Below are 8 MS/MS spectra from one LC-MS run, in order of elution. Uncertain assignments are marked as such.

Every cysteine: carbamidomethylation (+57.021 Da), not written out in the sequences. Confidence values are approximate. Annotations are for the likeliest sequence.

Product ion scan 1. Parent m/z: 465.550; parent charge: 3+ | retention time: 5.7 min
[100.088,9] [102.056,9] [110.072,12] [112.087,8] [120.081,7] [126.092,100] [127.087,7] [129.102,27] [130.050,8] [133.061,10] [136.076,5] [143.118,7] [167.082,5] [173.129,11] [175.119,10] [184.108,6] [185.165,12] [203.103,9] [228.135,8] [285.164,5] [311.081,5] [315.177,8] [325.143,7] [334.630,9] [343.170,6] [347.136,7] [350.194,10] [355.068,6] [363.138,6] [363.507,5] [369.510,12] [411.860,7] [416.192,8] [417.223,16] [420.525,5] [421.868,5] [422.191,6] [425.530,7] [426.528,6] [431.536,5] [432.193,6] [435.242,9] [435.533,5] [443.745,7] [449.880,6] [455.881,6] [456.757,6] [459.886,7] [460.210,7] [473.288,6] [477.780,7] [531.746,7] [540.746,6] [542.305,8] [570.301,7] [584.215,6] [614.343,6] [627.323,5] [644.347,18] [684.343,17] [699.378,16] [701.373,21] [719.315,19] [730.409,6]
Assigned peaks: nothing assigned
Candidates, best first: not identified
Measured neutral mass: 1393.628 Da

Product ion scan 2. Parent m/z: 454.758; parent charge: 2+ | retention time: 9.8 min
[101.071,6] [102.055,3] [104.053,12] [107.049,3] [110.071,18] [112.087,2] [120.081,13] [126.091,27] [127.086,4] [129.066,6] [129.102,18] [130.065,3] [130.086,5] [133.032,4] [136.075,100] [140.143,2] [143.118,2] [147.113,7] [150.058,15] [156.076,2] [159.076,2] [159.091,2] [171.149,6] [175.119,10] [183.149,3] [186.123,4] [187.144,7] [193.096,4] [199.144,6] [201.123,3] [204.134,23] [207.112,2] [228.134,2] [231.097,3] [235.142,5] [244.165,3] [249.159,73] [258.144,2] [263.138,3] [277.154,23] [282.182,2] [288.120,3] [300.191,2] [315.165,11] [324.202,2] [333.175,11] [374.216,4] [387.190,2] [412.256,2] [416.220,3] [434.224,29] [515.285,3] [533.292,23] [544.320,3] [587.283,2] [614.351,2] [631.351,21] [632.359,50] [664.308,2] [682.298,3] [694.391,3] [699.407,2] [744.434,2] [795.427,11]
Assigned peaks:
| m/z | ion |
|---|---|
| 102.055 | imm E |
| 129.102 | y1-H2O |
| 130.086 | y1-NH3 |
| 136.075 | imm Y |
| 147.113 | y1 |
| 171.149 | VV-CO internal |
| 186.123 | y2-H2O |
| 199.144 | VV internal |
| 201.123 | VT internal |
| 204.134 | y2 |
| 231.097 | TE internal |
| 235.142 | YV-CO internal |
| 249.159 | a2 |
| 258.144 | y5-H2O++ |
| 263.138 | YV internal |
| 277.154 | b2 |
| 282.182 | VVT-H2O internal |
| 288.120 | TEG internal |
| 300.191 | VVT internal |
| 315.165 | y3-H2O |
| 333.175 | y3 |
| 387.190 | VTEG internal |
| 434.224 | y4 |
| 515.285 | y5-H2O |
| 533.292 | y5 |
| 614.351 | y6-H2O |
| 632.359 | y6 |
| 795.427 | y7 |
Candidates, best first: {"LYVVTEGK": "99%"}
Measured neutral mass: 907.501 Da

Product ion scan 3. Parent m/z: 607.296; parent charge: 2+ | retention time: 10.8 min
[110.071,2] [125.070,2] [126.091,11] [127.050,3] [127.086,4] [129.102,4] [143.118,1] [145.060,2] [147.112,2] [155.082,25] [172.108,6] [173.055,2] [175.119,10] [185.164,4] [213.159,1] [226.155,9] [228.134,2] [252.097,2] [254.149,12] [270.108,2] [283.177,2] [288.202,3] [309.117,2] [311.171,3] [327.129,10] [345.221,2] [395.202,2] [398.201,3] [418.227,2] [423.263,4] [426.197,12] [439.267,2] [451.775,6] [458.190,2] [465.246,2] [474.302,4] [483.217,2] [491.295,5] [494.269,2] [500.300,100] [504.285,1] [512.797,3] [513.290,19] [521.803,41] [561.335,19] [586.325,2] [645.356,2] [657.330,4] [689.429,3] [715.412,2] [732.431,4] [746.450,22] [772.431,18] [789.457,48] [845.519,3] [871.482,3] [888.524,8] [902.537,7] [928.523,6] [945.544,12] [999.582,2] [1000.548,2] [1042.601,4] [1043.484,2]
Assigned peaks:
| m/z | ion |
|---|---|
| 126.091 | imm K(ac)-NH3 |
| 143.118 | a1 |
| 175.119 | y1 |
| 228.134 | b2 |
| 395.202 | y3 |
| 458.190 | b4 |
| 483.217 | b8-NH3++ |
| 494.269 | y4 |
| 657.330 | y5 |
| 1043.484 | y9 |
Candidates, best first: {"K[Acetyl]GDDVYVYGR": "85%"}
Measured neutral mass: 1212.577 Da

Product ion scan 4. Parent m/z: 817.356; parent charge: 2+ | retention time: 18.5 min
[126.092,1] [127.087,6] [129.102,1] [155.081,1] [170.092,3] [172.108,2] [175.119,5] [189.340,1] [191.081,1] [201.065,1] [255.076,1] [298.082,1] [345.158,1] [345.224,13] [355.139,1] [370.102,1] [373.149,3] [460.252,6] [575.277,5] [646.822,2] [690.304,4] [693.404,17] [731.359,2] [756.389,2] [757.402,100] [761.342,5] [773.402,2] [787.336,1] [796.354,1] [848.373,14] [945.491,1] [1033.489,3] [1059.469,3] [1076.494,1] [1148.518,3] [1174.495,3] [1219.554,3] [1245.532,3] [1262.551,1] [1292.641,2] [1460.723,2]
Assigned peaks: nothing assigned
Candidates, best first: unassigned
Measured neutral mass: 1632.697 Da

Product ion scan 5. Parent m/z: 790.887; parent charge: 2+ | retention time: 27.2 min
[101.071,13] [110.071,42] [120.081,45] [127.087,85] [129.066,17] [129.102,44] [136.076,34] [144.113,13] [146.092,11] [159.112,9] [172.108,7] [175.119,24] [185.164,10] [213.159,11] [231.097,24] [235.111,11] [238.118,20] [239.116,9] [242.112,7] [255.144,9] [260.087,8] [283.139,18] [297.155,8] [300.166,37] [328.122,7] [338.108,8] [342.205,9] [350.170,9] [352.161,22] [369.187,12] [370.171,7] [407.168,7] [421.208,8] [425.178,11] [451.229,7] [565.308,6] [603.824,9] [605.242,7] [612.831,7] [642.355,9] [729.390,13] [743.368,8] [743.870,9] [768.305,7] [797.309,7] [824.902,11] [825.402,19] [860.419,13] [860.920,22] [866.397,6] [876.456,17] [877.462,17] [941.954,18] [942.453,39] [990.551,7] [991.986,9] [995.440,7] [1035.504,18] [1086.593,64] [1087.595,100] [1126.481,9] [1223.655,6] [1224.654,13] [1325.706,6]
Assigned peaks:
| m/z | ion |
|---|---|
| 136.076 | imm Y |
| 175.119 | y1 |
| 185.164 | a2 |
| 213.159 | b2 |
| 342.205 | b3 |
| 565.308 | y5 |
| 866.397 | y8 |
| 995.440 | y9 |
| 1126.481 | y10 |
Candidates, best first: {"VLEIMEADDGAVYR": "80%"}
Measured neutral mass: 1579.759 Da

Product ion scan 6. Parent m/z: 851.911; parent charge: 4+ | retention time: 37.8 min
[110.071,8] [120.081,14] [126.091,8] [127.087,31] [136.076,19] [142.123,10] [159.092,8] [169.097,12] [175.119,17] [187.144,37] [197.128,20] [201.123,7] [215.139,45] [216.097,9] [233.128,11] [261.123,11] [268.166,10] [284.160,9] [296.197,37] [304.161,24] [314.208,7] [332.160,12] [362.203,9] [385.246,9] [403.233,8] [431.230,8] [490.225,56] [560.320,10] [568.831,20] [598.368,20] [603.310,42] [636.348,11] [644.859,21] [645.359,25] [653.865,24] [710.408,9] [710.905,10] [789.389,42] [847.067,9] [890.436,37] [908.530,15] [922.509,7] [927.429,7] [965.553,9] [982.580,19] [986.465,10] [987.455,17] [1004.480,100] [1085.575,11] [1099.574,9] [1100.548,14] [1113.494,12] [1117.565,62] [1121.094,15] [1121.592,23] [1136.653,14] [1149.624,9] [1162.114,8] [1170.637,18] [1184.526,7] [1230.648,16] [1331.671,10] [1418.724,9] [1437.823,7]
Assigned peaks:
| m/z | ion |
|---|---|
| 110.071 | imm H |
| 120.081 | imm F |
| 126.091 | imm K(ac)-NH3 |
| 136.076 | imm Y |
| 233.128 | a2 |
| 261.123 | b2 |
| 332.160 | b3 |
| 362.203 | y4 |
| 403.233 | a4 |
| 431.230 | b4 |
| 927.429 | y9 |
| 1113.494 | y11 |
| 1184.526 | y12 |
Candidates, best first: {"YPAVYLMGEHAK[Acetyl]GETLSIAFAGEGQHQDAGSK": "60%"}
Measured neutral mass: 3403.615 Da

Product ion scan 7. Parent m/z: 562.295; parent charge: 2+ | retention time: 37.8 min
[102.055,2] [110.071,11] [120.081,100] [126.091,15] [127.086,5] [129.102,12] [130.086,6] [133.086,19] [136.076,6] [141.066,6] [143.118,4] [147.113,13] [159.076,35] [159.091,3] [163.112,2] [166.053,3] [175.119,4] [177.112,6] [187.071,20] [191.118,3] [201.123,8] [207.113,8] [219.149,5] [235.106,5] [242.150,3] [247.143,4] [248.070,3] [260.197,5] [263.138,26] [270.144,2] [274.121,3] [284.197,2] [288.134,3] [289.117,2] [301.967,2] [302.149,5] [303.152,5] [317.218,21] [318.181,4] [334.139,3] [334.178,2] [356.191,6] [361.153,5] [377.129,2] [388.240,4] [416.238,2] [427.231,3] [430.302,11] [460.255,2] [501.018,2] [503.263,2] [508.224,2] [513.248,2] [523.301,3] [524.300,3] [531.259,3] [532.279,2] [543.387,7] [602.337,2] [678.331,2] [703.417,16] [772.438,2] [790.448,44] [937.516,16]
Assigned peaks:
| m/z | ion |
|---|---|
| 120.081 | imm F |
| 129.102 | y1-H2O |
| 130.086 | y1-NH3 |
| 147.113 | y1 |
| 159.076 | a2 |
| 187.071 | b2 |
| 207.113 | FS-CO internal |
| 235.106 | FS internal |
| 248.070 | SC internal |
| 260.197 | y2 |
| 274.121 | CL internal |
| 284.197 | LIG internal |
| 317.218 | y3 |
| 334.139 | b3 |
| 361.153 | SCL internal |
| 430.302 | y4 |
| 460.255 | y8-H2O++ |
| 508.224 | FSCL internal |
| 543.387 | y5 |
| 703.417 | y6 |
| 772.438 | y7-H2O |
| 790.448 | y7 |
| 937.516 | y8 |
Candidates, best first: {"DAFSCLIGLK": "99%"}
Measured neutral mass: 1122.575 Da

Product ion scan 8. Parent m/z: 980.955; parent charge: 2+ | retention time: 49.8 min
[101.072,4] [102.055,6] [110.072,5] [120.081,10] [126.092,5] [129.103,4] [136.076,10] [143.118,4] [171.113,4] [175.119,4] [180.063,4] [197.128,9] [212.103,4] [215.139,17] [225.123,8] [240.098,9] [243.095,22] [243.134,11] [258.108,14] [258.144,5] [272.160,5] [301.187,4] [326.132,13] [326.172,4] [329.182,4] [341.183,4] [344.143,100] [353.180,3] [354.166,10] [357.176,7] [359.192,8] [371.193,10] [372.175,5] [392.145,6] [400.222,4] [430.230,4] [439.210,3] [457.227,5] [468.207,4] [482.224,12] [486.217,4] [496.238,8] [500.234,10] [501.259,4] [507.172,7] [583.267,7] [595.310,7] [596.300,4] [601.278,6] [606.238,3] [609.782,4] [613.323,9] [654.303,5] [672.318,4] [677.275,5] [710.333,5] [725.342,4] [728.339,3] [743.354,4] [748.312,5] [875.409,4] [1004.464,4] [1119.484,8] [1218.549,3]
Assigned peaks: nothing assigned
Candidates, best first: no peptide assigned
Measured neutral mass: 1959.895 Da

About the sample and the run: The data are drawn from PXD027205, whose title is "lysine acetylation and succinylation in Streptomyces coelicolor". Source organism: Streptomyces coelicolor. Mycelium from TSB with 50 mM glucose was lysed in urea buffer with deacetylase inhibitors, TCA-precipitated and trypsin-digested. Acetyl- or succinyl-lysine peptides were enriched with antibody beads and run by nanoLC-MS/MS, data-dependent top 20, on a Q Exactive Orbitrap. Protease for the digest: trypsin. Fragmentation by HCD; spectra measured on Q Exactive HF-X.